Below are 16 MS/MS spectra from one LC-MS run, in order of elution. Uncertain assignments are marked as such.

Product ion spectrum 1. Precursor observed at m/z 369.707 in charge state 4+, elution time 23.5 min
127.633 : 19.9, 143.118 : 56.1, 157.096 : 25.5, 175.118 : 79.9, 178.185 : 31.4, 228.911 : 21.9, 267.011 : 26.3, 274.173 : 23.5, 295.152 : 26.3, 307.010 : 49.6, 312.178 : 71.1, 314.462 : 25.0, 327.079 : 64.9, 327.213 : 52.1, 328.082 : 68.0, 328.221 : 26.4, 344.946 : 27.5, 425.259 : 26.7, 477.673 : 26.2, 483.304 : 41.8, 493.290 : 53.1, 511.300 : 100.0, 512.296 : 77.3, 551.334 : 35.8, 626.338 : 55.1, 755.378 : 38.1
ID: GIRPSPLENSLHR - very high, 99%
Theoretical neutral mass: 1474.8005 Da | Backbone bonds with an ion: 8 of 12 | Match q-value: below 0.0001 | From protein: High osmolarity signaling protein SHO1 (SHO1, P40073) | Neutral mass: 1474.799 Da
Peak annotations:
143.12 a2
175.12 y1
295.15 y2-17
312.18 y2
327.21 b3
425.26 y3
483.30 a5
493.29 b5-18
511.30 b5
512.30 y4
626.34 y5
755.38 y6

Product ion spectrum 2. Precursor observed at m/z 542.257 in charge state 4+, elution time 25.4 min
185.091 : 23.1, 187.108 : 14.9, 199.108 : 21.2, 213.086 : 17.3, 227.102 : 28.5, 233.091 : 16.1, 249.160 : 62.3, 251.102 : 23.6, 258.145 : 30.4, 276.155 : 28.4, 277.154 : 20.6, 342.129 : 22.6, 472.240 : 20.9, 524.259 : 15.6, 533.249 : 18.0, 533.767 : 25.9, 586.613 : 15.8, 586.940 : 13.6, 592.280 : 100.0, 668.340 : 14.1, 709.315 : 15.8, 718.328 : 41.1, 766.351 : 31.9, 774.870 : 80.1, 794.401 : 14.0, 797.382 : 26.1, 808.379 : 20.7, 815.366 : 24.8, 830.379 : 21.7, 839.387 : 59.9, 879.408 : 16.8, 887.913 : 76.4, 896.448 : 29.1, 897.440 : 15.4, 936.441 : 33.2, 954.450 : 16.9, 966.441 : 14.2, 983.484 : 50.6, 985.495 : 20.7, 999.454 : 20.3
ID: IYDPELMRQEDEENKEK - high, 90%
Theoretical neutral mass: 2164.9947 Da | Backbone bonds with an ion: 6 of 16 | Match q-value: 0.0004 | From protein: Leu/Val/Ile amino-acid permease (BAP2, P38084) | Neutral mass: 2164.999 Da
Peak annotations:
185.09 internal DP-28
199.11 internal PE-28
213.09 internal DP
227.10 internal PE
249.16 a2
258.15 y2-18
276.16 y2
277.15 b2
342.13 internal DPE
592.28 y14(3+)
709.32 y11-18(2+)
718.33 y11(2+)
766.35 y12-17(2+)
774.87 y12(2+)
830.38 y13-18(2+)
839.39 y13(2+)
879.41 y14-17(2+)
887.91 y14(2+)

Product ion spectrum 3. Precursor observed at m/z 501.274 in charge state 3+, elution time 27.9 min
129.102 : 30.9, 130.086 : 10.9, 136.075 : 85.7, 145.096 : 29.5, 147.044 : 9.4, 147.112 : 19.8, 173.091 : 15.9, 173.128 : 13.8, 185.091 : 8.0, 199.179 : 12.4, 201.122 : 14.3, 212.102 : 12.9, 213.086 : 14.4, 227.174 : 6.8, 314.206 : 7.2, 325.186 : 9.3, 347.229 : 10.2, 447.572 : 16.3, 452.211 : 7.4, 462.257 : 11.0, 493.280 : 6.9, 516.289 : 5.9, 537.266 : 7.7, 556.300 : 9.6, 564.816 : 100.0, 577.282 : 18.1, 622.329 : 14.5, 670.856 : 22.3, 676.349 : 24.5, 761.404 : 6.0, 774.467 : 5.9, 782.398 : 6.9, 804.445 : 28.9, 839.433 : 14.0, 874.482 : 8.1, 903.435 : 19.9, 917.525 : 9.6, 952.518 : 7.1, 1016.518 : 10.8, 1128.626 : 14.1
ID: TASIIIGNSTLHM[+15.9949]K - high, 90%
Theoretical neutral mass: 1500.7970 Da | Backbone bonds with an ion: 4 of 13 | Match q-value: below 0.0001 | From protein: Antiviral helicase SKI2 (SKI2, P35207) | Neutral mass: 1500.800 Da
Peak annotations:
129.10 y1-18
130.09 y1-17
145.10 a2
147.11 y1
173.09 b2
556.30 y10-18(2+)
839.43 y8-64
903.44 y8
952.52 y9-64
1016.52 y9

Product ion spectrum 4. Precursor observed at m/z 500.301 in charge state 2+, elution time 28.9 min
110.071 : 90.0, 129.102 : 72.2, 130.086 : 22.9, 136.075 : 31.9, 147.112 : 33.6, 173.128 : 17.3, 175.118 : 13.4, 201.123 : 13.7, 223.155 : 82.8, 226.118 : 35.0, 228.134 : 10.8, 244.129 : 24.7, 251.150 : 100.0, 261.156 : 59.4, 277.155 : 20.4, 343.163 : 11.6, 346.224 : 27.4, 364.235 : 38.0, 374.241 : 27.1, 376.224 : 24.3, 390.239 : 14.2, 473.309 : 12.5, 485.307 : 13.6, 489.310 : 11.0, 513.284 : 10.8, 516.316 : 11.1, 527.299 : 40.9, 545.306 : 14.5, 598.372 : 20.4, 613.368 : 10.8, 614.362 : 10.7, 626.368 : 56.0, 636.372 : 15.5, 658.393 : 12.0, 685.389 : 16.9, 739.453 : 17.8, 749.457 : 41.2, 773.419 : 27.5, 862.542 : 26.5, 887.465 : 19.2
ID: HLIYVLNK - very high, 99%
Theoretical neutral mass: 998.5913 Da | Backbone bonds with an ion: 7 of 7 | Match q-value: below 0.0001 | From protein: Nucleolar GTP-binding protein 2 (NOG2, P53742) | Neutral mass: 998.587 Da
Peak annotations:
110.07 imm H
129.10 y1-18
130.09 y1-17
136.08 imm Y
147.11 y1
223.16 a2
228.13 internal LN
244.13 y2-17
251.15 b2
261.16 y2
277.16 internal IY
346.22 b3-18
364.24 b3
374.24 y3
376.22 internal IYV
390.24 internal LIY
473.31 y4
489.31 internal LIYV
527.30 b4
598.37 a5
626.37 b5
636.37 y5
739.45 b6
749.46 y6
862.54 y7

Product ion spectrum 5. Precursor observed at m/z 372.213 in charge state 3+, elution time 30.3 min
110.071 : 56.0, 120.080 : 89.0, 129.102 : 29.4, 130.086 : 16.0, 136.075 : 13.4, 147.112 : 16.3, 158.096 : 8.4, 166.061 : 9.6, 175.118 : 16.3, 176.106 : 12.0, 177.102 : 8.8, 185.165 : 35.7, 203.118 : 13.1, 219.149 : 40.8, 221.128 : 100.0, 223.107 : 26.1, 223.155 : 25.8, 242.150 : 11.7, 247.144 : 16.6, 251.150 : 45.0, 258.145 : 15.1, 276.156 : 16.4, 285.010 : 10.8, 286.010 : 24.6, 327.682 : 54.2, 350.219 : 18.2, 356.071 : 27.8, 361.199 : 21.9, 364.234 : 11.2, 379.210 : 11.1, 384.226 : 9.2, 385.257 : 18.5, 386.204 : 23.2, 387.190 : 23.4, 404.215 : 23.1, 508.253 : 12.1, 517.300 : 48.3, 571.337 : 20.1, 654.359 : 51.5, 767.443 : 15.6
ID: TFVIHIQEK - very high, 99%
Theoretical neutral mass: 1113.6182 Da | Backbone bonds with an ion: 6 of 8 | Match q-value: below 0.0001 | From protein: DNA-directed RNA polymerases I, II, and III subunit RPABC1 (RPB5, P20434) | Neutral mass: 1113.617 Da
Peak annotations:
110.07 imm H
120.08 imm F
129.10 y1-18
130.09 y1-17
147.11 y1
219.15 internal FV-28
221.13 a2
223.16 internal IH-28
242.15 internal IQ
247.14 internal FV
251.15 internal IH
258.15 y2-18
276.16 y2
327.68 y5(2+)
350.22 internal VIH
364.23 internal IHI
379.21 internal HIQ
384.23 y6(2+)
386.20 y3-18
387.19 y3-17
404.22 y3
508.25 internal HIQE
517.30 y4
654.36 y5
767.44 y6

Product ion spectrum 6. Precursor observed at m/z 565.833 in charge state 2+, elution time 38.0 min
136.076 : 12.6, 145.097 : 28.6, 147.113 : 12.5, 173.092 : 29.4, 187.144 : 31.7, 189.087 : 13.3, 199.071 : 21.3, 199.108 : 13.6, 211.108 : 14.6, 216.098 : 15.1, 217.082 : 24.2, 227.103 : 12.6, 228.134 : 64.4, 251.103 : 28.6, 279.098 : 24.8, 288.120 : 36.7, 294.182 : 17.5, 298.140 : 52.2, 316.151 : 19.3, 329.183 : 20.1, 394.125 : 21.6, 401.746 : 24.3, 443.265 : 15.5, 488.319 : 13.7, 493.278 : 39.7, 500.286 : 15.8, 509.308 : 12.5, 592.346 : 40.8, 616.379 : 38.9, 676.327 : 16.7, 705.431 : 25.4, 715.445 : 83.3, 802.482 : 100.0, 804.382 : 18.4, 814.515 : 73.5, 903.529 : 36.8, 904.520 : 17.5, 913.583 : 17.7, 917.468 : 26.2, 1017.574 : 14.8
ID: INTPLVGAAFK - very high, 99%
Theoretical neutral mass: 1129.6495 Da | Backbone bonds with an ion: 8 of 10 | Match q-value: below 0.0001 | From protein: Nucleoporin NUP192 (NUP192, P47054) | Neutral mass: 1129.651 Da
Peak annotations:
147.11 y1
211.11 b2-17
228.13 b2
294.18 y2
329.18 b3
401.75 y8(2+)
443.27 y9-18(2+)
493.28 y5
500.29 y10-18(2+)
509.31 internal PLVGAA
592.35 y6
705.43 y7
802.48 y8
903.53 y9
1017.57 y10
Likely interfering peptide: DTVVVQSLIR, charge 2, m/z 565.33; its peaks: b2 217.08, b3 316.15, y4 488.32, y5 616.38, y6 715.45, y7 814.52, y8 913.58

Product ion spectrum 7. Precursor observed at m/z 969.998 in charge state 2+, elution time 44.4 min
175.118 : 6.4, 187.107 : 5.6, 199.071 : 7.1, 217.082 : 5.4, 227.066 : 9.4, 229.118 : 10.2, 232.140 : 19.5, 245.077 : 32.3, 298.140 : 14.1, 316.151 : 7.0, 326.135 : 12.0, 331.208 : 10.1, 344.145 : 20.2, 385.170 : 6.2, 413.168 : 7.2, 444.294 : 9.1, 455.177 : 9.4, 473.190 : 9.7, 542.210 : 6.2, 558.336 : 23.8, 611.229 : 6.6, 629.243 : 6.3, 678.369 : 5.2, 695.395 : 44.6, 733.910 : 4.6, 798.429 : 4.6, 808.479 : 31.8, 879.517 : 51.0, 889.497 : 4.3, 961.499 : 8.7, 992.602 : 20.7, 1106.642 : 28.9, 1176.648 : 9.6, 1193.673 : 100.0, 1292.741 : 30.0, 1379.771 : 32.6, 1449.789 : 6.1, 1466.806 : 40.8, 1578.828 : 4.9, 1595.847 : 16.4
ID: EDVESSVSNLALHNLVGR - very high, 99%
Theoretical neutral mass: 1937.9807 Da | Backbone bonds with an ion: 16 of 17 | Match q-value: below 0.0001 | From protein: ATP-dependent helicase NAM7 (NAM7, P30771) | Neutral mass: 1937.981 Da
Peak annotations:
175.12 y1
187.11 internal SV
217.08 a2
227.07 b2-18
229.12 internal VE
232.14 y2
245.08 b2
316.15 a3
326.14 b3-18
331.21 y3
344.15 b3
444.29 y4
455.18 b4-18
473.19 b4
542.21 b5-18
558.34 y5
629.24 b6-18
678.37 y6-17
695.40 y6
733.91 y14(2+)
798.43 y15(2+)
808.48 y7
879.52 y8
992.60 y9
1106.64 y10
1176.65 y11-17
1193.67 y11
1292.74 y12
1379.77 y13
1449.79 y14-17
1466.81 y14
1578.83 y15-17
1595.85 y15

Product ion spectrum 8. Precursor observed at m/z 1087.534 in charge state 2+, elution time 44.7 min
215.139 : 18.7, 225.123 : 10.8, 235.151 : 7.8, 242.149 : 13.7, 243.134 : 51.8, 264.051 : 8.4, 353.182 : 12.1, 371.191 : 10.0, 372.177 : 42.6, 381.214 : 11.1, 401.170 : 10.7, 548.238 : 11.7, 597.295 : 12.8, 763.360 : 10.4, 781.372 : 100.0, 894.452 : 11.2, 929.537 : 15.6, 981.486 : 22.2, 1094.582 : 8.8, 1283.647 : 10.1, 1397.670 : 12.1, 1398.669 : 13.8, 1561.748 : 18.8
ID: IEELQYDSTLSLPSSEFSK at M+1 - high, 90%
Theoretical neutral mass: 2172.0474 Da | Backbone bonds with an ion: 9 of 18 | Neutral mass: 2173.053 Da (M+1 peak)
Peak annotations:
215.14 a2
225.12 b2-18
242.15 internal LQ
243.13 b2
353.18 internal ELQ-18
371.19 internal ELQ
372.18 b3
381.21 y3
548.24 internal PSSEF
597.30 y5
763.36 y7-18
781.37 y7
894.45 y8
981.49 y9
1094.58 y10
1397.67 y13
1398.67 y13 isotope

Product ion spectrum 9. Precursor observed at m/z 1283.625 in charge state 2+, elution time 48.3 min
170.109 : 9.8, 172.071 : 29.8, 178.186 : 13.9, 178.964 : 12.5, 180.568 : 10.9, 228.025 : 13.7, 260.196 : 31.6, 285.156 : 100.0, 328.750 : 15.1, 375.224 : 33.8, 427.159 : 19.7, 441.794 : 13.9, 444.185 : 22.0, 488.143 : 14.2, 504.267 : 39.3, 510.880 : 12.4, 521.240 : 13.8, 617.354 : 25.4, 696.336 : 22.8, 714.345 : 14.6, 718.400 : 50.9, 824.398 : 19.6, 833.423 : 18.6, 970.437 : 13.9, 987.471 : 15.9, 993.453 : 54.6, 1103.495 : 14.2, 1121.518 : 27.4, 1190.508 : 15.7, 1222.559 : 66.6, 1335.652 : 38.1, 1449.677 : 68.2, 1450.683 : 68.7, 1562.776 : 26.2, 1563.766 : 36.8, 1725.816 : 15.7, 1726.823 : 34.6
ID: NGLLSNNQYINLTQC[+57.0215]DTLEDLK - very high, 99%
Theoretical neutral mass: 2565.2381 Da | Backbone bonds with an ion: 15 of 21 | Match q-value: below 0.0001 | From protein: V-type proton ATPase subunit d (VMA6, P32366) | Neutral mass: 2565.235 Da
Peak annotations:
172.07 b2
260.20 y2
285.16 b3
375.22 y3
444.19 internal SNNQ
504.27 y4
617.35 y5
696.34 b7-17
718.40 y6
824.40 b8-17
833.42 y7
993.45 y8
1103.50 y9-18
1121.52 y9
1222.56 y10
1335.65 y11
1449.68 y12
1450.68 y12 isotope
1562.78 y13
1563.77 y13 isotope
1725.82 y14

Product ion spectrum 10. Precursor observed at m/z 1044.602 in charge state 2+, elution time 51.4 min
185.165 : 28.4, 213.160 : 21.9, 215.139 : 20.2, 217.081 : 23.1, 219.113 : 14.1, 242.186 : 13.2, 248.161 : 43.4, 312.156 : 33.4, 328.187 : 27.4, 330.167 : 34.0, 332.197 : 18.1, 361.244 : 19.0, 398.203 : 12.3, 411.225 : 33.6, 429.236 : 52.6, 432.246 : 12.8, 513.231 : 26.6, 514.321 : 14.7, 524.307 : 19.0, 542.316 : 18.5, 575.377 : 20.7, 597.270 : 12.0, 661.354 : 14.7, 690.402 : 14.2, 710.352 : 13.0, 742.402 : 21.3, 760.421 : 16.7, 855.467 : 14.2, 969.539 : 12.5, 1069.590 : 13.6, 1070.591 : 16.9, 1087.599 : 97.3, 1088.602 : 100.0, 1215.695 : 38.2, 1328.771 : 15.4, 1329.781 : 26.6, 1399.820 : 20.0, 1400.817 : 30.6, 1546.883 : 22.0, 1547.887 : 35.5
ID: VLDTIFALKPSNVDTLLTK - very high, 99%
Theoretical neutral mass: 2087.1878 Da | Backbone bonds with an ion: 12 of 18 | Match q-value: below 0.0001 | From protein: Ribosomal RNA-processing protein 12 (RRP12, Q12754) | Neutral mass: 2087.189 Da
Peak annotations:
185.17 a2
213.16 b2
215.14 internal TI
217.08 internal DT
219.11 internal FA
242.19 internal LK
248.16 y2
312.16 internal LDT-18
328.19 b3
330.17 internal LDT
332.20 internal IFA
361.24 y3
398.20 internal PSNV
411.23 b4-18
429.24 b4
513.23 internal PSNVD
514.32 a5
524.31 b5-18
542.32 b5
575.38 y5
690.40 y6
760.42 b7
1069.59 y10-18
1070.59 y10-18 isotope
1087.60 y10
1088.60 y10 isotope
1215.70 y11
1328.77 y12
1399.82 y13
1400.82 y13 isotope
1546.88 y14
1547.89 y14 isotope

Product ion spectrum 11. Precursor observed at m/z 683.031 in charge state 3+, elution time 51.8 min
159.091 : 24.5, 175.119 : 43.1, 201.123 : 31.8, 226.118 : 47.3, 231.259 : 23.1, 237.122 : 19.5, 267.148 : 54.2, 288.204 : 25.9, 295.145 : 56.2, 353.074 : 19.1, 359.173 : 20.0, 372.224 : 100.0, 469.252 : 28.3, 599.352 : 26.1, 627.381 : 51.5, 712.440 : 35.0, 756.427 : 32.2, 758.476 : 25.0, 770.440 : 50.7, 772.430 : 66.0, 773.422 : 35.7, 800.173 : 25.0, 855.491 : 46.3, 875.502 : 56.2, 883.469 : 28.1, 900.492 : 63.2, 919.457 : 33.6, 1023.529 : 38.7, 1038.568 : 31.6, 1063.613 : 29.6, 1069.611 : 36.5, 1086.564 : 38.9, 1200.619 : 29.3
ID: FFLATAPVNWQENQIIR - high, 90%
Theoretical neutral mass: 2046.0687 Da | Backbone bonds with an ion: 7 of 16 | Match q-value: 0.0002 | From protein: Protein STE12 (STE12, P13574) | Neutral mass: 2046.071 Da
Peak annotations:
159.09 imm W
175.12 y1
267.15 a2
288.20 y2
295.15 b2
772.43 y6
883.47 y7-17
900.49 y7
1086.56 y8
1200.62 y9
Likely interfering peptide: GLTYNDTMLYYLNLPQK, charge 3, m/z 683.01; its peaks: y3 372.22, y5 599.35, y6 712.44, y7 875.50, y8 1038.57

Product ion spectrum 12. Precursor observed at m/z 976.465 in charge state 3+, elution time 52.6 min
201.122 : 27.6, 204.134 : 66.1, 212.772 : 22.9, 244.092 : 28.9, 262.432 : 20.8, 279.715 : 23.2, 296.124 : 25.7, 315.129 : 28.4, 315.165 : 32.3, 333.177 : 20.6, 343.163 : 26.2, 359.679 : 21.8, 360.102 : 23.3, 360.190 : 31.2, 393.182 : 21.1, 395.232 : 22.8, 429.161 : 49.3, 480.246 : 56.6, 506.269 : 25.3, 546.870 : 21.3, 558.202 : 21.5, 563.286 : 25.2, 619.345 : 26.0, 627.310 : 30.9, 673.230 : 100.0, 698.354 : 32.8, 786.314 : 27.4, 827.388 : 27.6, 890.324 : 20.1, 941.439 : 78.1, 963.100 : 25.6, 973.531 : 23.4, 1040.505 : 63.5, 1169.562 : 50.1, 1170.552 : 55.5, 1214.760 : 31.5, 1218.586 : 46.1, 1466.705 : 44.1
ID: ITYQLGPSLPSEDEDIEVNEAFFEGK - high, 90%
Theoretical neutral mass: 2926.3760 Da | Backbone bonds with an ion: 12 of 25 | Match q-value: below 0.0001 | From protein: Uncharacterized protein YGR266W (YGR266W, P53326) | Neutral mass: 2926.373 Da
Peak annotations:
201.12 internal SL
204.13 y2
244.09 internal NE
315.13 internal NEA
315.17 y3-18
333.18 y3
343.16 internal EVN
360.10 internal DED
360.19 b3-18
429.16 internal PSED
480.25 y4
506.27 b4
558.20 internal PSEDE
619.35 b5
627.31 y5
673.23 internal PSEDED
698.35 y6
827.39 y7
941.44 y8
973.53 b9
1040.51 y9
1169.56 y10

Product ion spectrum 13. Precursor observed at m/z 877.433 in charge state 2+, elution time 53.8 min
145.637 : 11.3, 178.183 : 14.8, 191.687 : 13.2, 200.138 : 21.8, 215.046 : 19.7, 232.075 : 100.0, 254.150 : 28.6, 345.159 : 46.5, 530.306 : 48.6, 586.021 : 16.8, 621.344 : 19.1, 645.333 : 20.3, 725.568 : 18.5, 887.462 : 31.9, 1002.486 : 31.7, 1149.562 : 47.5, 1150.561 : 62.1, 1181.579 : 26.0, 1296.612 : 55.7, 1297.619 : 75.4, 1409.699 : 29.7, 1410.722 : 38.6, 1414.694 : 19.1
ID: AC[+57.0215]IIFFDEIDAVGGAR - very high, 99%
Theoretical neutral mass: 1752.8505 Da | Backbone bonds with an ion: 8 of 15 | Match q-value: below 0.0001 | From protein: 26S proteasome regulatory subunit 7 homolog (RPT1, P33299) | Neutral mass: 1752.851 Da
Peak annotations:
232.08 b2
345.16 b3
530.31 y6
645.33 y7
887.46 y9
1002.49 y10
1149.56 y11
1150.56 y11 isotope
1296.61 y12
1297.62 y12 isotope
1409.70 y13

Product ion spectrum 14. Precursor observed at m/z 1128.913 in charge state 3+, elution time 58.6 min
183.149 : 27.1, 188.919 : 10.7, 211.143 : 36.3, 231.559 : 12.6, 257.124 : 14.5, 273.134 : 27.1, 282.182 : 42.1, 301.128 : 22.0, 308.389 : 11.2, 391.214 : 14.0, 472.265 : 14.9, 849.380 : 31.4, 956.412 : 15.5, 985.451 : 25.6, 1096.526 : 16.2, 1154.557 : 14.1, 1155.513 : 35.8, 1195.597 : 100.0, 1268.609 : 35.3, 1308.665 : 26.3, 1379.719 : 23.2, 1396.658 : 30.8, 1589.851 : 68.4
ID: NWTNTTHTAQLQQTAVPLALPIFNFDDISK - high, 90%
Theoretical neutral mass: 3383.7150 Da | Backbone bonds with an ion: 10 of 29 | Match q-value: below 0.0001 | From protein: Small ribosomal subunit protein mS29 (RSM23, Q01163) | Neutral mass: 3383.717 Da
Peak annotations:
183.15 internal PL-28
211.14 internal PL
257.12 internal QQ
273.13 a2
282.18 internal PLA
301.13 b2
956.41 b8
985.45 y8
1155.51 b10
1195.60 y10
1268.61 b11
1308.67 y11
1379.72 y12
1396.66 b12
1589.85 y14

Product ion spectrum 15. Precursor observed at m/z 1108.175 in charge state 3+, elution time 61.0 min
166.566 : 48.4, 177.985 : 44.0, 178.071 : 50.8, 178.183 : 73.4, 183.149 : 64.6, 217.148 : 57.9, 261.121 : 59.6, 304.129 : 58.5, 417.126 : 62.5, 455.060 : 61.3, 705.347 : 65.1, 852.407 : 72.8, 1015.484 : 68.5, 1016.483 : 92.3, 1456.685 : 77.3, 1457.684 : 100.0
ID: LDEDGLPYIGTYVEEGDPIC[+57.0215]AYFDDTLNK - low, 60%
Neutral mass: 3321.503 Da
Peak annotations:
417.13 internal DEDG
705.35 y6
852.41 y7
1015.48 y8
1016.48 b9
1456.69 y12
1457.68 y12 isotope

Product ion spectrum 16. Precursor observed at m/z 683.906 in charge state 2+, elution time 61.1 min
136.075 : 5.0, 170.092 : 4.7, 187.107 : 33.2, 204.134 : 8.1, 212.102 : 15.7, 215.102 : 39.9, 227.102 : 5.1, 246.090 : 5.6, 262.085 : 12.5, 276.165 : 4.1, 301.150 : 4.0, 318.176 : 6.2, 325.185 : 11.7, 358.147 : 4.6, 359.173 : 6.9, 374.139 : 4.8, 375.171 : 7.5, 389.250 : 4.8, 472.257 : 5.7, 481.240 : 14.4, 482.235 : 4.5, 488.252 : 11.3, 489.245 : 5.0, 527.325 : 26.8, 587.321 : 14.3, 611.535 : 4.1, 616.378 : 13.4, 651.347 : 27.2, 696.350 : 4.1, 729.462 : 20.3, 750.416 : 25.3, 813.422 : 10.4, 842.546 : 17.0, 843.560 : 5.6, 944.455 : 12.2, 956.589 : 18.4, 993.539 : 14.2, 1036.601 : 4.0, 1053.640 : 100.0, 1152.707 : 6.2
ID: DVVPNLLNLLTR - very high, 99%
Theoretical neutral mass: 1365.7980 Da | Backbone bonds with an ion: 8 of 11 | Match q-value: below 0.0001 | From protein: Importin subunit beta-1 (KAP95, Q06142) | Neutral mass: 1365.797 Da
Peak annotations:
187.11 a2
212.10 internal PN
215.10 b2
276.17 y2
325.19 internal PNL
389.25 y3
527.33 y9(2+)
616.38 y5
729.46 y6
842.55 y7
956.59 y8
1053.64 y9
1152.71 y10

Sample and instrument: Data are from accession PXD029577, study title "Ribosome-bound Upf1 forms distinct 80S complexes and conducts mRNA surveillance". The sample originates from Saccharomyces cerevisiae. The sample: method: Orbitrap Fusion Lumos, C-terminal FLAG tag dataset. The protease here was trypsin.